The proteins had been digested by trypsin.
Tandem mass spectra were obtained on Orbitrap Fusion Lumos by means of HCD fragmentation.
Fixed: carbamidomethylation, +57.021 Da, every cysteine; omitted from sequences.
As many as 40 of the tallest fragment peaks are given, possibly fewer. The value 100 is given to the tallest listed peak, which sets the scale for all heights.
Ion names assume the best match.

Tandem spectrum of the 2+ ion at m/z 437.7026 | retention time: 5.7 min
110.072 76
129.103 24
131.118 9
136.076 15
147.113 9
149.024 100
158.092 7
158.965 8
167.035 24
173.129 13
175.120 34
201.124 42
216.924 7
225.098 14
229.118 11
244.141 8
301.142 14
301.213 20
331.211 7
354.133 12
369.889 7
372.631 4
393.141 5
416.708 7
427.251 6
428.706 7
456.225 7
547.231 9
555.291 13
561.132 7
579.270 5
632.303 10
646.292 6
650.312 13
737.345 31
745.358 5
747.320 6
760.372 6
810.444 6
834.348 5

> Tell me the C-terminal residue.
R, arginine.

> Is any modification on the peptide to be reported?
No.

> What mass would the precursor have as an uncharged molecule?
Result 873.391 Da; calc: (m/z − 1.00728) × 2.

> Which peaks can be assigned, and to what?
| m/z | ion |
|---|---|
| 175.12 | y_1 |
| 579.27 | y_4 |
| 650.31 | y_5 |
| 737.35 | y_6 |
| 225.10 | b_2 |
| 158.09 | y_1-NH3 |
| 110.07 | immonium H |

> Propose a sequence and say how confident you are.
HSACPFR - very likely

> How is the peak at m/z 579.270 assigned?
m/z 579.270 is identified as y_4, representing the last 4 residues (CPFR), charge 1+.

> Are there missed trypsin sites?
None were missed.

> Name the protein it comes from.
Zinc finger and BTB domain-containing protein 1 (ZBTB1, Q9Y2K1), residues 529 to 535.

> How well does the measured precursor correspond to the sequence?
Expected m/z 437.7031; deviation -1.0 ppm.